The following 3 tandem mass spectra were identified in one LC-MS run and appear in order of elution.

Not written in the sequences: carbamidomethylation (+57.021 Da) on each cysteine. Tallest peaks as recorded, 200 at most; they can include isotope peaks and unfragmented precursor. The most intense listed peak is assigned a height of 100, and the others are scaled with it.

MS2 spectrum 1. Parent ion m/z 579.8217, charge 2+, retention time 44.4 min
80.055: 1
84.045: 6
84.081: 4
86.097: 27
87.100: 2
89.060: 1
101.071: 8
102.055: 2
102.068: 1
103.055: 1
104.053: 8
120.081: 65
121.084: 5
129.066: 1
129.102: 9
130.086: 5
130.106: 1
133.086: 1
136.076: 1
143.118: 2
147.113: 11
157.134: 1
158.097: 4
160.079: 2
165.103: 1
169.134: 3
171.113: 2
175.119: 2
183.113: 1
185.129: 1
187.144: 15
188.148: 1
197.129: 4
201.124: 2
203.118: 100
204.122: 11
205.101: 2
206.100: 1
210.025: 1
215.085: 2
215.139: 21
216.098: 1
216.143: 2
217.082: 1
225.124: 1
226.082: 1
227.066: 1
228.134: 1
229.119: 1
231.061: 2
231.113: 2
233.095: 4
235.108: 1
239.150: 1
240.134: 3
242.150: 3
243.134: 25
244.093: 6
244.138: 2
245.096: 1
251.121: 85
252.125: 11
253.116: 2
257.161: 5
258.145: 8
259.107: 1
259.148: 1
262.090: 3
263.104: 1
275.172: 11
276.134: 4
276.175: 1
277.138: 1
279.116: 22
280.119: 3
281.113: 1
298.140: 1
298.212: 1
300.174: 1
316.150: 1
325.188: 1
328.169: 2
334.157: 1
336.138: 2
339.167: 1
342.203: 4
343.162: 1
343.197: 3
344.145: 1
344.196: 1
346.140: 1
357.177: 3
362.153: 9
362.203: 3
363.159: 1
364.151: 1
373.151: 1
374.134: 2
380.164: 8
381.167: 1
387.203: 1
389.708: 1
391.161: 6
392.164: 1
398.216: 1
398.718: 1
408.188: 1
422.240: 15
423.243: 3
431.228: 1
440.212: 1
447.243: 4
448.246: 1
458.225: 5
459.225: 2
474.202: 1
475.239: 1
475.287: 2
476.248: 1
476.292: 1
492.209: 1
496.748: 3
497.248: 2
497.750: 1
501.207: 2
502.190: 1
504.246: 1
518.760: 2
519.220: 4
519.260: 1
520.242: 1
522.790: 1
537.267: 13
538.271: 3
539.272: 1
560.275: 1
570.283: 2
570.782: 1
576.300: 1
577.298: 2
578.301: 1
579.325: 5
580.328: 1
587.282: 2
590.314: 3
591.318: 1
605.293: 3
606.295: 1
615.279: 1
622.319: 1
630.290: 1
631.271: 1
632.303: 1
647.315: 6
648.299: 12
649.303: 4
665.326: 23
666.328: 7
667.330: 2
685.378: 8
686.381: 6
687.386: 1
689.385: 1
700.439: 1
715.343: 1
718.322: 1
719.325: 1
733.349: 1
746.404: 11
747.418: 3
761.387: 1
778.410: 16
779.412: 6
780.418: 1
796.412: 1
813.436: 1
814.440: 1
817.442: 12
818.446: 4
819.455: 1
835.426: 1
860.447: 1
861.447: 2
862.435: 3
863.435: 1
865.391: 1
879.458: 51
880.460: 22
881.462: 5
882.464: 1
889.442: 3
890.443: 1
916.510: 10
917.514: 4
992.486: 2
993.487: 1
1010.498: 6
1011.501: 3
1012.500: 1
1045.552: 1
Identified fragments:
- 147.113: y1 +K
- 275.172: y3 +GA
- 362.203: y4 +S
- 475.287: y5 +L
- 590.314: y6 +D
- 689.385: y7 +V
- 746.404: y8 +G
- 817.442: y9 +A
- 916.510: y10 +V
- 1045.552: y11 +E
- 243.134: b2 +LE
- 342.203: b3 +V
- 129.102: y1-H2O
- 130.086: y1-NH3
- 201.124: y2-NH3
- 257.161: y3-H2O
- 258.145: y3-NH3
- 344.196: y4-H2O
- 225.124: b2-H2O
- 215.139: a2
- 84.045: immonium E-H2O
- 84.081: immonium K-NH3
- 86.097: immonium L/I
- 102.055: immonium E
- 87.100: immonium L/I 13C
- 130.106: y1-H2O 13C
- 216.143: a2 13C
- 244.138: b2 13C
- 259.148: y3-NH3 13C
- 276.175: y3 13C
- 476.292: y5 13C
- 591.318: y6 13C
- 818.446: y9 13C
- 819.455: y9 13C2
- 917.514: y10 13C
Assignment: LEVAGVDLSGAK
How sure: high
Mods: none
Mass error: -0.3 ppm
Backbone bonds with an ion: 10 of 11
Neutral mass: 1157.629 Da
Residues whose order the peaks leave open: G10-A11
Likely co-fragmented peptide: FMTIQDFQK (2+), giving b2 279.116, b3 380.164, y3 422.240, y4 537.267, y5 665.326, y6 778.410, y7 879.458, y8 1010.498

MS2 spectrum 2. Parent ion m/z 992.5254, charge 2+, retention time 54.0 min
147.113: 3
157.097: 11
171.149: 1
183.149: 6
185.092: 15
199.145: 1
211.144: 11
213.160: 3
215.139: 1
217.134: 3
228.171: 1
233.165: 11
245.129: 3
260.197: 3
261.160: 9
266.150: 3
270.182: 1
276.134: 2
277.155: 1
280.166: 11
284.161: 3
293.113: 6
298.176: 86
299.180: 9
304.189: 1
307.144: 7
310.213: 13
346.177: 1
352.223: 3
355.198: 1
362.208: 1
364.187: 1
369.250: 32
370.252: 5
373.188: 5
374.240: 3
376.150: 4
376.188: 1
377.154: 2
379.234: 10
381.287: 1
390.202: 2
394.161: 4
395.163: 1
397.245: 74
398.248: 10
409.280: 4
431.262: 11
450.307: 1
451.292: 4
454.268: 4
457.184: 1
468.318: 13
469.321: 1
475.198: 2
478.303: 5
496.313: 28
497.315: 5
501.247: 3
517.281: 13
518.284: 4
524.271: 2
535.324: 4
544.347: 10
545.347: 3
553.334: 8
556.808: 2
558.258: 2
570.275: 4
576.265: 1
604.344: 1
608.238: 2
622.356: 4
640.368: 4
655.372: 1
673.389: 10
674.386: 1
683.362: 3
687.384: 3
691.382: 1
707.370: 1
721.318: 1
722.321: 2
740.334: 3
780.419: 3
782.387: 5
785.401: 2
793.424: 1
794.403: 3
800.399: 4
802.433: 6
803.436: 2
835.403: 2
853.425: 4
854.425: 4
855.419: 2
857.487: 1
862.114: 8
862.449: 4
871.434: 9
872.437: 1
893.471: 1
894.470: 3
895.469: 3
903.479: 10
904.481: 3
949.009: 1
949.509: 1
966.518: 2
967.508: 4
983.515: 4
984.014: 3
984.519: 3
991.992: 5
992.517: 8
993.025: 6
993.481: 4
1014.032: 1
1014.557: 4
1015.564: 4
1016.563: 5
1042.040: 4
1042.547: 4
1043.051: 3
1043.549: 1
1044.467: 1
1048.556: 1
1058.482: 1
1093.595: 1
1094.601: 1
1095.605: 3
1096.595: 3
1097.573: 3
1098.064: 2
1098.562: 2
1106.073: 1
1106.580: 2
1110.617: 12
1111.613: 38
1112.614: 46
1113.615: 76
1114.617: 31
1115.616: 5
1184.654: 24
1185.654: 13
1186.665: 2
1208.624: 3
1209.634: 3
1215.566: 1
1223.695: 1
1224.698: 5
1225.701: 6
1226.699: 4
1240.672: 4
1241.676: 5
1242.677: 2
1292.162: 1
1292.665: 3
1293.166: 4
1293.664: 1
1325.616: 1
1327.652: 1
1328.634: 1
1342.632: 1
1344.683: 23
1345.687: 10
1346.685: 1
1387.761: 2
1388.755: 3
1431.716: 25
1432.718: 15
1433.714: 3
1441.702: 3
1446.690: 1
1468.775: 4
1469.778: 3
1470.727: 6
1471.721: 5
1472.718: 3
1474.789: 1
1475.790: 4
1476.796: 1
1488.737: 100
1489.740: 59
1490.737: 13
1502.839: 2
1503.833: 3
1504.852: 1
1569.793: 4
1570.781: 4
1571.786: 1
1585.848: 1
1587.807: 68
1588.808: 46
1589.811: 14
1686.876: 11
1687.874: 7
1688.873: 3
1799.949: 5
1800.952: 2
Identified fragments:
- 147.113: y1 +K
- 260.197: y2 +L
- 374.240: y3 +N
- 431.262: y4 +G
- 544.347: y5 +L
- 673.389: y6 +E
- 802.433: y7 +E
- 903.479: y8 +T
- 1016.563: y9 +L
- 1113.615: y10 +P
- 1184.654: y11 +A
- 1344.683: y12 +C
- 1431.716: y13 +S
- 1488.737: y14 +G
- 1587.807: y15 +V
- 794.403: y15(2+)
- 1686.876: y16 +V
- 1799.949: y17 +L
- 949.009: y18(2+) +P
- 185.092: b2 +SP
- 298.176: b3 +L
- 397.245: b4 +V
- 496.313: b5 +V
- 553.334: b6 +G
- 640.368: b7 +S
- 800.399: b8 +C
- 871.434: b9 +A
- 655.372: y6-H2O
- 785.401: y7-NH3
- 1095.605: y10-H2O
- 1096.595: y10-NH3
- 1327.652: y12-NH3
- 1470.727: y14-H2O
- 1569.793: y15-H2O
- 280.166: b3-H2O
- 379.234: b4-H2O
- 478.303: b5-H2O
- 535.324: b6-H2O
- 622.356: b7-H2O
- 782.387: b8-H2O
- 853.425: b9-H2O
- 157.097: a2
- 270.182: a3
- 369.250: a4
- 468.318: a5
- 983.515: precursor-H2O(2+)
- 171.149: internal VV-CO
- 183.149: internal PL-CO
- 199.145: internal VV
- 211.144: internal PL
- 213.160: internal LV
- 215.139: internal LT
- 310.213: internal PLV
- 409.280: internal PLVV
- 570.275: internal PLTEE
- 683.362: internal PLTEEL
- 299.180: b3 13C
- 370.252: a4 13C
- 398.248: b4 13C
- 469.321: a5 13C
- 497.315: b5 13C
- 545.347: y5 13C
- 803.436: y7 13C
- 854.425: b9-H2O 13C
- 872.437: b9 13C
- 904.481: y8 13C
- 949.509: y18(2+) 13C
- 984.014: precursor-H2O(2+) 13C
- 984.519: precursor-H2O(2+) 13C2
- 1114.617: y10 13C
- 1115.616: y10 13C2
- 1185.654: y11 13C
- 1186.665: y11 13C2
- 1345.687: y12 13C
- 1346.685: y12 13C2
- 1432.718: y13 13C
- 1433.714: y13 13C2
- 1471.721: y14-H2O 13C
- 1472.718: y14-H2O 13C2
- 1489.740: y14 13C
- 1490.737: y14 13C2
- 1588.808: y15 13C
- 1589.811: y15 13C2
- 1687.874: y16 13C
- 1688.873: y16 13C2
- 1800.952: y17 13C
Assignment: SPLVVGSCAPLTEELGNLK
How sure: high
Mods: only the fixed ones
Mass error: +0.8 ppm
Backbone bonds with an ion: 18 of 18
Neutral mass: 1983.036 Da
Residues whose order the peaks leave open: none

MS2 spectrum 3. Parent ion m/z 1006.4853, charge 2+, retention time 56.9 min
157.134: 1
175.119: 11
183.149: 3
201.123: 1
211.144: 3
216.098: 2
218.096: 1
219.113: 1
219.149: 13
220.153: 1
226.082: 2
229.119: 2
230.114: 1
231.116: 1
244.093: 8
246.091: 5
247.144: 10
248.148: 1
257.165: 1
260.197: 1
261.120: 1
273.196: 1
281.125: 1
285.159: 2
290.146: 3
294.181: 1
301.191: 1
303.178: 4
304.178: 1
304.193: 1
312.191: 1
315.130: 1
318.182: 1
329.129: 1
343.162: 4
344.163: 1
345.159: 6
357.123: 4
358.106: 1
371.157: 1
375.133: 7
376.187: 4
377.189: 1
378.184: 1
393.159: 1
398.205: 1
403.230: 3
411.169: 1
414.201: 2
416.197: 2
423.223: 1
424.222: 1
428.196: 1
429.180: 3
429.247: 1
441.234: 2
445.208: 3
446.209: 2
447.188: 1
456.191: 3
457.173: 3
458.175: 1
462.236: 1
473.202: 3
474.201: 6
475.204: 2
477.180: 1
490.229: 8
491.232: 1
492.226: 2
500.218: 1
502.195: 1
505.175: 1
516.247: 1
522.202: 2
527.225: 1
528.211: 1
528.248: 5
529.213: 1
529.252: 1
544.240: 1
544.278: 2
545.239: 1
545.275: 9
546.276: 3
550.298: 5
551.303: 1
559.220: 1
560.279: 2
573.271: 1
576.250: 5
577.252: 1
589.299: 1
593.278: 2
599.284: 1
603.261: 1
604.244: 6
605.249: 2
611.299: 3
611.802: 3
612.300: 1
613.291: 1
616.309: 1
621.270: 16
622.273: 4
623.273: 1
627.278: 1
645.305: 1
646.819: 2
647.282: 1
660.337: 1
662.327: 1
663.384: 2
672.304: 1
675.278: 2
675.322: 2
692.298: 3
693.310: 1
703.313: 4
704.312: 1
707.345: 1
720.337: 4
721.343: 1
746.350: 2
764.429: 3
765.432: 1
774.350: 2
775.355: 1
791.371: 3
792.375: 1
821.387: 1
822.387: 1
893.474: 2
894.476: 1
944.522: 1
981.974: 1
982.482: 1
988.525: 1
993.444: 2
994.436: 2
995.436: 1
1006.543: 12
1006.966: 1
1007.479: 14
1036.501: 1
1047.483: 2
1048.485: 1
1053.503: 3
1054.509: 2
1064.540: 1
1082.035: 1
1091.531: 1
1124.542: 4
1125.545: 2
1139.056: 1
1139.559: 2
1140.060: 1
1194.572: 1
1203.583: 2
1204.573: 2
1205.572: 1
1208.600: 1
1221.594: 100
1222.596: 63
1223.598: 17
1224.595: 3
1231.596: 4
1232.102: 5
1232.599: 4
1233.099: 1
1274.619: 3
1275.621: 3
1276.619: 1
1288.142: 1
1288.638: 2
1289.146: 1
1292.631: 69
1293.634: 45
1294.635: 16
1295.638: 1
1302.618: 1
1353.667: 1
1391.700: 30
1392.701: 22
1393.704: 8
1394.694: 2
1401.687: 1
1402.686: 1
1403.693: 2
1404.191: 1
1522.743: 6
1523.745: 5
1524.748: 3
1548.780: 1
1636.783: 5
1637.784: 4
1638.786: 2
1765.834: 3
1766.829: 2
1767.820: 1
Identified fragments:
- 175.119: y1 +R
- 290.146: y2 +D
- 403.230: y3 +L
- 550.298: y4 +F
- 663.384: y5 +L
- 764.429: y6 +T
- 893.474: y7 +E
- 1053.503: y8 +C
- 1124.542: y9 +A
- 1221.594: y10 +P
- 611.299: y10(2+)
- 1292.631: y11 +A
- 646.819: y11(2+)
- 1391.700: y12 +V
- 1522.743: y13 +M
- 1636.783: y14 +N
- 1765.834: y15 +E
- 247.144: b2 +FV
- 376.187: b3 +E
- 490.229: b4 +N
- 621.270: b5 +M
- 720.337: b6 +V
- 791.371: b7 +A
- 1203.583: y10-H2O
- 1204.573: y10-NH3
- 1274.619: y11-H2O
- 473.202: b4-NH3
- 603.261: b5-H2O
- 604.244: b5-NH3
- 703.313: b6-NH3
- 774.350: b7-NH3
- 219.149: a2
- 462.236: a4
- 593.278: a5
- 201.123: internal VE-CO
- 216.098: internal EN-CO
- 218.096: internal NM-CO
- 226.082: internal EN-H2O
- 229.119: internal VE
- 231.116: internal MV
- 244.093: internal EN
- 246.091: internal NM
- 329.129: internal PAC
- 343.162: internal VEN
- 345.159: internal NMV
- 357.123: internal ENM-H2O
- 375.133: internal ENM
- 416.197: internal NMVA
- 474.201: internal VENM
- 559.220: internal PACET
- 672.304: internal PACETL
- 220.153: a2 13C
- 248.148: b2 13C
- 344.163: internal VEN 13C
- 377.189: b3 13C
- 475.204: internal VENM 13C
- 491.232: b4 13C
- 551.303: y4 13C
- 605.249: b5-NH3 13C
- 611.802: y10(2+) 13C
- 612.300: y10(2+) 13C2
- 622.273: b5 13C
- 623.273: b5 13C2
- 704.312: b6-NH3 13C
- 721.343: b6 13C
- 765.432: y6 13C
- 775.355: b7-NH3 13C
- 792.375: b7 13C
- 894.476: y7 13C
- 1054.509: y8 13C
- 1125.545: y9 13C
- 1205.572: y10-NH3 13C
- 1222.596: y10 13C
- 1223.598: y10 13C2
- 1224.595: y10 13C3
- 1275.621: y11-H2O 13C
- 1276.619: y11-H2O 13C2
- 1293.634: y11 13C
- 1294.635: y11 13C2
- 1295.638: y11 13C3
- 1392.701: y12 13C
- 1393.704: y12 13C2
- 1523.745: y13 13C
- 1524.748: y13 13C2
- 1637.784: y14 13C
- 1638.786: y14 13C2
- 1766.829: y15 13C
- 1767.820: y15 13C2
Assignment: FVENMVAPACETLFLDR
How sure: high
Mods: only the fixed ones
Mass error: +0.9 ppm
Backbone bonds with an ion: 15 of 16
Neutral mass: 2010.956 Da
Residues whose order the peaks leave open: F1-V2

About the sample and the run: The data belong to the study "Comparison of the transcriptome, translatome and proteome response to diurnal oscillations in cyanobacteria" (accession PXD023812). The sample derives from Synechocystis sp. PCC 6803 substr. GT-I. Conditions of this sample: strain: PCC 6803 substrain GT-I; material: cells; medium: BG-11; setting: turbidostat photobioreactor, artificial day-night light regime, 7% CO2. Cleaved with trypsin. Acquisition details: instrument Q Exactive HF, fragmentation HCD.